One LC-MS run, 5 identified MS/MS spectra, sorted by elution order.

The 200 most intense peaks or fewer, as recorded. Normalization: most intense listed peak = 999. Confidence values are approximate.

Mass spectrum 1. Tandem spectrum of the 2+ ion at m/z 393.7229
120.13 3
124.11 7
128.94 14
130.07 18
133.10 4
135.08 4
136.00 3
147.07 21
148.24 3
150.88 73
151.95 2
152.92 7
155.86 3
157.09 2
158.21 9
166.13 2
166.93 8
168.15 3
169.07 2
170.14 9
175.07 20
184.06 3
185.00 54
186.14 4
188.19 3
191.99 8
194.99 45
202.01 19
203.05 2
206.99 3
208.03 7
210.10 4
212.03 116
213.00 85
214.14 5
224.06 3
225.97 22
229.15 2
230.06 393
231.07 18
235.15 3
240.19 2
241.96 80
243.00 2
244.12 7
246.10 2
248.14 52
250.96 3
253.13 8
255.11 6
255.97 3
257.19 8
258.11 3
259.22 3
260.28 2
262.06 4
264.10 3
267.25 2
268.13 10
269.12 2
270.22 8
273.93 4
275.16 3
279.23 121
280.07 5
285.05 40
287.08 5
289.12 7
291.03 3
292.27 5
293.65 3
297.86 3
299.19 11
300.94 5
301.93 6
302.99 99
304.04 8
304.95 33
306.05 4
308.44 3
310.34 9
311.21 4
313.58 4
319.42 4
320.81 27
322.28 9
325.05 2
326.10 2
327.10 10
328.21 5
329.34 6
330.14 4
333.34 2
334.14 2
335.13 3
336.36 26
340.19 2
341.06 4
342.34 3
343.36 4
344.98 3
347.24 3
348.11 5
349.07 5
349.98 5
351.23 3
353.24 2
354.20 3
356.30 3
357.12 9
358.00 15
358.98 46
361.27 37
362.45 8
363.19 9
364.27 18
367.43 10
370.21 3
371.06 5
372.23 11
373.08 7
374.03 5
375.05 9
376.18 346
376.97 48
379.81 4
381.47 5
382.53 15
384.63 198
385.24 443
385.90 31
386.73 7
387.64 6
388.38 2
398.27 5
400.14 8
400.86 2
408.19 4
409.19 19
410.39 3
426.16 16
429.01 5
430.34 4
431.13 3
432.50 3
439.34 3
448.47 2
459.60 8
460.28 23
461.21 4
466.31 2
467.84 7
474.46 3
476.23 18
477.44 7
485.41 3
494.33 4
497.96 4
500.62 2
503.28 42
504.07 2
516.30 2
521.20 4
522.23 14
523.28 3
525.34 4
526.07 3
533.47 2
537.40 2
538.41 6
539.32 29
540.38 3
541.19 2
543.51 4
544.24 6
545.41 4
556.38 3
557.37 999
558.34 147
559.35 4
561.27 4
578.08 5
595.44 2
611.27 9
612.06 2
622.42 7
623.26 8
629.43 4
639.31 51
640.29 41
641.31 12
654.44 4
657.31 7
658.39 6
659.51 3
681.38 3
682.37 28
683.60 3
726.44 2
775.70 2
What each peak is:
147.07  y1 +K
248.14  y2 +T
361.27  y3 +L
460.28  y4 +V
557.37  y5 +P
279.23  y5(2+)
336.36  y6(2+) +N
230.06  b2 +DN
640.29  b6
212.03  b2-H2O
384.63  parent-H2O(2+)
362.45  y3 isotope
461.21  y4 isotope
558.34  y5 isotope
641.31  b6 isotope
Call: DNPVLTK
Match probability: 0.99
Chemical formula: C34H59N9O12; Monoisotopic mass: 785.4283 Da; Intensity explained: 47%; Bond coverage: 6 of 6; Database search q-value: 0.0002; Precursor neutral mass: 785.431 Da

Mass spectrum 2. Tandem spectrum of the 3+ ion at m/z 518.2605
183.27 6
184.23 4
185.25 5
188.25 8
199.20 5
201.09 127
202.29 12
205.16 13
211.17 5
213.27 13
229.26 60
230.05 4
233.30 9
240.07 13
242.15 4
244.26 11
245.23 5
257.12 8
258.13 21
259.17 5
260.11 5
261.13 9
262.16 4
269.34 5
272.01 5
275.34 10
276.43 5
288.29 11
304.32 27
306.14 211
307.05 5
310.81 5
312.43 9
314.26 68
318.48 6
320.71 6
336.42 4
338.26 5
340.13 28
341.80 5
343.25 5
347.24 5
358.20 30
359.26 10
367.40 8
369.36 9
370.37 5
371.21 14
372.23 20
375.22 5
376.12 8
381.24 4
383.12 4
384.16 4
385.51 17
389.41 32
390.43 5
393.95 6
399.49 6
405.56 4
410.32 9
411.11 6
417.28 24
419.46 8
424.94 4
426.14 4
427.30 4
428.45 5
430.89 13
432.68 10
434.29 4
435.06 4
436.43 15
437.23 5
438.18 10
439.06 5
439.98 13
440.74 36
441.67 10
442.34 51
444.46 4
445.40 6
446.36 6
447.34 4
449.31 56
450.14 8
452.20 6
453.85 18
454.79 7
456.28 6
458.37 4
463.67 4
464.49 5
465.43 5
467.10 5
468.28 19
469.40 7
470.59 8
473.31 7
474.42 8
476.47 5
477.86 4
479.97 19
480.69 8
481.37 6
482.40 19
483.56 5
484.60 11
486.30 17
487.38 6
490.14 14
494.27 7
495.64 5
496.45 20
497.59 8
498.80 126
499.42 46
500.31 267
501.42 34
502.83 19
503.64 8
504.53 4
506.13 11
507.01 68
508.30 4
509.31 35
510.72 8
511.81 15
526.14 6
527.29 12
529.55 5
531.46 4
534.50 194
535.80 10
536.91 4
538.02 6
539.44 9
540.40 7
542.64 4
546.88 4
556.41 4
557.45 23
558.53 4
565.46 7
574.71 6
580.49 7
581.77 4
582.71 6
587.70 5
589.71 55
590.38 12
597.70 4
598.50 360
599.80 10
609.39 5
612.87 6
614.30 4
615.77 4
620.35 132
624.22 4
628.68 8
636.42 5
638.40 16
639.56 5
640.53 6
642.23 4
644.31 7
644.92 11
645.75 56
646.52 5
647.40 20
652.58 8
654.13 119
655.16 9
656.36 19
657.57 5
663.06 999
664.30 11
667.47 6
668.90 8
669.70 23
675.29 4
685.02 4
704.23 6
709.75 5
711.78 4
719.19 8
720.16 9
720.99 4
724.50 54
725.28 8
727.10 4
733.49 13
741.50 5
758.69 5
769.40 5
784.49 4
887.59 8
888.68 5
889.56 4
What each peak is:
449.31  y8(2+)
498.80  y9(2+) +V
534.50  y10(2+) +A
598.50  y11(2+) +Q
663.06  y12(2+) +E
442.34  y12(3+)
229.26  b2 +DL
358.20  b3 +E
557.45  b5 +QA
258.13  y2-H2O
509.31  y5-H2O
340.13  b3-H2O
201.09  a2
654.13  y12-H2O(2+) or y12-NH3(2+)
359.26  b3 isotope
558.53  b5 isotope
Call: DLEQAVQELHGGEK
Match probability: 0.99
Chemical formula: C65H105N19O25; Monoisotopic mass: 1551.7529 Da; Intensity explained: 48%; Bond coverage: 5 of 13; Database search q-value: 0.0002; Precursor neutral mass: 1551.760 Da

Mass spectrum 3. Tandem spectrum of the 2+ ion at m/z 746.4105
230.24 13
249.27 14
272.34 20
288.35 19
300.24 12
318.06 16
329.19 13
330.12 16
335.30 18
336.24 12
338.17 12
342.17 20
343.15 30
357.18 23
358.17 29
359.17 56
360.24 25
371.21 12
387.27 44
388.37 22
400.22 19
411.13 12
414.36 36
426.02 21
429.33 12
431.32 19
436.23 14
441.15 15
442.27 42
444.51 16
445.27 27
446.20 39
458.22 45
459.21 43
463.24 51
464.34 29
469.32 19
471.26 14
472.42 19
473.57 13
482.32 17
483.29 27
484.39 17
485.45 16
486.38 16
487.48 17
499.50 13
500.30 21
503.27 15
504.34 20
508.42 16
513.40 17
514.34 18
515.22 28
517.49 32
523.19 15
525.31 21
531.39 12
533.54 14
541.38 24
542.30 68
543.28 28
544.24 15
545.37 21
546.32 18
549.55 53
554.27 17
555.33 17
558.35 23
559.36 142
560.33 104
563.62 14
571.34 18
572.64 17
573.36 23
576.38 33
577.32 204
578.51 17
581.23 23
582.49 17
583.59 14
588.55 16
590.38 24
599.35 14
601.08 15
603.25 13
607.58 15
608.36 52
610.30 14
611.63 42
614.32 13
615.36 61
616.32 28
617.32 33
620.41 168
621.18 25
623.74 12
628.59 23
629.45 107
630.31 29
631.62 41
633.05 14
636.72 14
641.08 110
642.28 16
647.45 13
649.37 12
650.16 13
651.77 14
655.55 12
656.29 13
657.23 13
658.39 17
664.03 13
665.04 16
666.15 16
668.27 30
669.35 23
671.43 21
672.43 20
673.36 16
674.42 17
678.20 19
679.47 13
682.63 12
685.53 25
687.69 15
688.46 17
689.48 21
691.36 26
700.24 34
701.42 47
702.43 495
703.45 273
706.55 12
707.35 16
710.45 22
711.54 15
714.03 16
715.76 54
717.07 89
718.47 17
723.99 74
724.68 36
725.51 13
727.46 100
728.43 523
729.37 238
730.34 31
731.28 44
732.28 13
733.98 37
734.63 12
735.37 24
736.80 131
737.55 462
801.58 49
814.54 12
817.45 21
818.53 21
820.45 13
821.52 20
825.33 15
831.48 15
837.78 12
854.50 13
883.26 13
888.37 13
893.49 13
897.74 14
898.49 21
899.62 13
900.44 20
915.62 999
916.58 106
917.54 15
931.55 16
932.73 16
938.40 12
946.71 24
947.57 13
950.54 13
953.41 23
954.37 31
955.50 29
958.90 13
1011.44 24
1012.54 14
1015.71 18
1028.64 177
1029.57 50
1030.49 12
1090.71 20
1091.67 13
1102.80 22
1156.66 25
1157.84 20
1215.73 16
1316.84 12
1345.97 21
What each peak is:
463.24  y4
576.38  y5 +I
689.48  y6 +L
915.62  y8 +PE
1028.64  y9 +L
1156.66  y10 +Q
629.45  y11(2+) +T
577.32  b5
445.27  y4-H2O
558.35  y5-H2O
671.43  y6-H2O
620.41  y11-H2O(2+)
559.36  b5-H2O or y5-NH3
737.55  parent-H2O(2+)
578.51  b5 isotope
1157.84  y10 isotope
Call: YATQLPELIQTSK
Match probability: 0.99
Chemical formula: C67H110N16O22; Monoisotopic mass: 1490.7981 Da; Intensity explained: 30%; Bond coverage: 7 of 12; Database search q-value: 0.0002; Precursor neutral mass: 1490.806 Da

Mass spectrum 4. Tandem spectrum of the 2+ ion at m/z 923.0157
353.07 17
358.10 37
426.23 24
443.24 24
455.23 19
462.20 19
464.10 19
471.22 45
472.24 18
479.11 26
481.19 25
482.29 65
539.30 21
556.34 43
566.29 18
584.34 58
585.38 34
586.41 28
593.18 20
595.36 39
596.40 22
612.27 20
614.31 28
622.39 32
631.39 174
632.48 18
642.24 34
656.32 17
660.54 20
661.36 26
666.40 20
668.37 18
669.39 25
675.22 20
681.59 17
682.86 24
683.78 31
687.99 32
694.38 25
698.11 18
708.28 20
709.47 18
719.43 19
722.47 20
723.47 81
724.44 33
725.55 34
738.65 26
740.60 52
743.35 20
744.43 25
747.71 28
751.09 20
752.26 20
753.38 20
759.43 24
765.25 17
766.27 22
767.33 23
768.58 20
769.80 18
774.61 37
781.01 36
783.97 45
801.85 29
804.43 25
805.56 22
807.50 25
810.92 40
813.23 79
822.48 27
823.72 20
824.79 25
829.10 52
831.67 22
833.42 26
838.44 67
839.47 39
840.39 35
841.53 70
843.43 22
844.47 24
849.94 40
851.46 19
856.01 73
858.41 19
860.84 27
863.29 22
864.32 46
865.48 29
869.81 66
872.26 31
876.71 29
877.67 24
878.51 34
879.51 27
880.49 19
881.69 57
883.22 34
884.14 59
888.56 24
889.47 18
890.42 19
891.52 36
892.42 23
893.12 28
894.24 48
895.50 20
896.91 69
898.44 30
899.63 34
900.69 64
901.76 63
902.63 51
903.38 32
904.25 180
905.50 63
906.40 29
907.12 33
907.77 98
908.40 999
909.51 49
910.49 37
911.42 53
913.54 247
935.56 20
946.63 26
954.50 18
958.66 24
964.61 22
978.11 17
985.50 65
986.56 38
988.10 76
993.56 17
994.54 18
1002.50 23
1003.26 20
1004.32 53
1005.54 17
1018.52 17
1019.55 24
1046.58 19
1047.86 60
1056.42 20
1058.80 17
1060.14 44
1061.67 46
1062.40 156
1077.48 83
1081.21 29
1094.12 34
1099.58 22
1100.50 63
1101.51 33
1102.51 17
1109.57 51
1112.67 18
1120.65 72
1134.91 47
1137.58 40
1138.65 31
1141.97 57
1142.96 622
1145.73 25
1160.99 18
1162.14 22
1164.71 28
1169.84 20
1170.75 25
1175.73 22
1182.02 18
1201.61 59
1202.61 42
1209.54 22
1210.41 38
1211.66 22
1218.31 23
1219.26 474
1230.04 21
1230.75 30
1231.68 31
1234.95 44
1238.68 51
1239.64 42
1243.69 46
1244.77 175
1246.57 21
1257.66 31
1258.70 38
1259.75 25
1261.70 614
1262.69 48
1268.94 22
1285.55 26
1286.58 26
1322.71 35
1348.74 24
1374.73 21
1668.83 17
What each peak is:
1164.71  y11
1261.70  y12 +P
631.39  y12(2+)
1374.73  y13 +L
358.10  b3 +LED
471.22  b4 +L
584.34  b5 +L
891.52  b8 +PPL
1061.67  b10 +LG
1243.69  y12-H2O
1244.77  y12-NH3
443.24  a4
556.34  a5
913.54  parent-H2O(2+)
472.24  b4 isotope
892.42  b8 isotope
1262.69  y12 isotope
Call: LEDLLPPLLGQLSDHGK
Match probability: 0.99
Chemical formula: C83H137N21O26; Monoisotopic mass: 1844.0044 Da; Intensity explained: 17%; Bond coverage: 6 of 16; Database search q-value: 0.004; Precursor neutral mass: 1844.017 Da

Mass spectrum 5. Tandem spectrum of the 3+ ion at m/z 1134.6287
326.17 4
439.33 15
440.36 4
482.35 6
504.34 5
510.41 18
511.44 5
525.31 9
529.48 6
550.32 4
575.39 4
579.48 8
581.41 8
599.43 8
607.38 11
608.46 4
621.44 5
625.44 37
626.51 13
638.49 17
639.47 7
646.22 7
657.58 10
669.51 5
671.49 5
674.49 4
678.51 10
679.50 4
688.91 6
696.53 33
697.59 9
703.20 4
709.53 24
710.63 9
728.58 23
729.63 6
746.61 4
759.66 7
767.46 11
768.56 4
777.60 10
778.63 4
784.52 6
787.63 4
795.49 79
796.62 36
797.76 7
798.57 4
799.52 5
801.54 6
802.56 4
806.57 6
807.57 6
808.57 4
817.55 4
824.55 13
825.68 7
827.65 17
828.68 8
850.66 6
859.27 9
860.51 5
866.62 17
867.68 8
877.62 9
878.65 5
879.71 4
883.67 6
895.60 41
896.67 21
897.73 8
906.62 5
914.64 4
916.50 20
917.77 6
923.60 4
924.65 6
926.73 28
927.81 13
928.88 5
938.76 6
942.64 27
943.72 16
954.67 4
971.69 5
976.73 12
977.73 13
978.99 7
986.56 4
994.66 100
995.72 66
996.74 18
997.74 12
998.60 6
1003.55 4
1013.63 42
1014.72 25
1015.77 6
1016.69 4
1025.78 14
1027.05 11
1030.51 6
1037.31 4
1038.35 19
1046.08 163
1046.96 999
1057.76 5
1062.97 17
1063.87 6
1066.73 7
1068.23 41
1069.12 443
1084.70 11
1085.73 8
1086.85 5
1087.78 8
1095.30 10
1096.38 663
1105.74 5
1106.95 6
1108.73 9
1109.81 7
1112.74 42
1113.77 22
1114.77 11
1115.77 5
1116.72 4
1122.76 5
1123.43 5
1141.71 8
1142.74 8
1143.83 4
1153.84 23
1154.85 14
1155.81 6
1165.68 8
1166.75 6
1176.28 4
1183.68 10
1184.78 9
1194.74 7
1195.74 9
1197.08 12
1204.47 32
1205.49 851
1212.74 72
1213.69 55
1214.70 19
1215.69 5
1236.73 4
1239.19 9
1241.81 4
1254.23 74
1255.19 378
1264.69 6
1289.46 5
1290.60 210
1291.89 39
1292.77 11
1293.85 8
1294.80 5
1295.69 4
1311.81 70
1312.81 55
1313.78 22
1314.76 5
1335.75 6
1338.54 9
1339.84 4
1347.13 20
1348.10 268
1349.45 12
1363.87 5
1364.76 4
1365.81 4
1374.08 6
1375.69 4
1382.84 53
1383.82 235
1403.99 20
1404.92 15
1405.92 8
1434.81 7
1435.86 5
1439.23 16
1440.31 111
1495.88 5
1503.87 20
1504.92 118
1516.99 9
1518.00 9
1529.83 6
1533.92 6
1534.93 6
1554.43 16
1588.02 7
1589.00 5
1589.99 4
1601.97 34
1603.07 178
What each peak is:
728.58  y7
926.73  y9 +VV
1153.84  y11 +QV
1046.08  y19(2+)
1254.23  y23(2+)
1382.84  y26(2+) +ADA
1601.97  y30(2+)
709.53  b7
895.60  b9 +DA
994.66  b10 +V
1212.74  b12 +FA
1311.81  b13 +V
710.63  b7 isotope
729.63  y7 isotope
896.67  b9 isotope
927.81  y9 isotope
995.72  b10 isotope
1154.85  y11 isotope
1213.69  b12 isotope
1312.81  b13 isotope
Call: AQPVELADAVFAVPYNEALLHQVVVAQLAGLR
Match probability: 0.90
Chemical formula: C156H249N41O44; Monoisotopic mass: 3400.8507 Da; Intensity explained: 13%; Bond coverage: 10 of 31; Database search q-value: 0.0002; Precursor neutral mass: 3400.864 Da

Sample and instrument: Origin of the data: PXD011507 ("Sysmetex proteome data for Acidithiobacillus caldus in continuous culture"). Origin (species): Acidithiobacillus caldus. Reference proteome of the acidophilic sulfur-oxidising bacterium Acidithiobacillus caldus grown axenically in continuous culture, part of a biomining project studying planktonic and biofilm cells of single and mixed acidophile cultures on chalcopyrite. Sample details: strain: DSM 8584; genome: GCF_000175575.2; setting: axenic continuous culture, 38 °C; medium: Mackintosh basal salt medium with 5 mM potassium tetrathionate, pH 2.0. Cleavage enzyme: trypsin. Setup: LTQ Orbitrap Elite, CID. Expect fragment mass errors of up to 0.5 m/z.